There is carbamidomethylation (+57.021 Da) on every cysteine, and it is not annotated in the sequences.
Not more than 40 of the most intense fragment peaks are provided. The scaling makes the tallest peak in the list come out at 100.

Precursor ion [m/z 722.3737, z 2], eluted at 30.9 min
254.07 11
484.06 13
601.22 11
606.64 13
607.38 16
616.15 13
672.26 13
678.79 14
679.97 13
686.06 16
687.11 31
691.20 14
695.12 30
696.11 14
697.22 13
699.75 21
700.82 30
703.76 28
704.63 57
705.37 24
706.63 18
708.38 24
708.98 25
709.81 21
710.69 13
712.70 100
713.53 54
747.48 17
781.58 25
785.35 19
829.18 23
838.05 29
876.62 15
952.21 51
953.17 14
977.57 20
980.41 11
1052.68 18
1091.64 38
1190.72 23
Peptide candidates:
1. [+26.0157]-INVNTENQISSAK - 80%
Marked peaks:
254.07 11 n/a
484.06 13 n/a
601.22 11 n/a
606.64 13 n/a
607.38 16 n/a
616.15 13 n/a
672.26 13 n/a
678.79 14 n/a
679.97 13 n/a
686.06 16 n/a
687.11 31 n/a
691.20 14 n/a
695.12 30 n/a
696.11 14 n/a
697.22 13 n/a
699.75 21 n/a
700.82 30 n/a
703.76 28 n/a
704.63 57 n/a
705.37 24 n/a
706.63 18 n/a
708.38 24 n/a
708.98 25 n/a
709.81 21 n/a
710.69 13 n/a
712.70 100 n/a
713.53 54 n/a
747.48 17 y7+
781.58 25 n/a
785.35 19 n/a
829.18 23 n/a
838.05 29 n/a
876.62 15 y8+
952.21 51 n/a
953.17 14 n/a
977.57 20 y9+
980.41 11 n/a
1052.68 18 b9+
1091.64 38 y10+
1190.72 23 y11+

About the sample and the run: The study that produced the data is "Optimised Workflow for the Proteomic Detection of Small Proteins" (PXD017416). Species of origin: Bacillus subtilis subsp. subtilis str. 168. Conditions of this sample: strain: 168 trp+; material: cells (intracellular proteins); extract: Lys-C digest; method: LTQ Orbitrap Elite, CID. MS/MS fragmentation: CID. Fragment masses are of low resolution, good to about 0.5 m/z.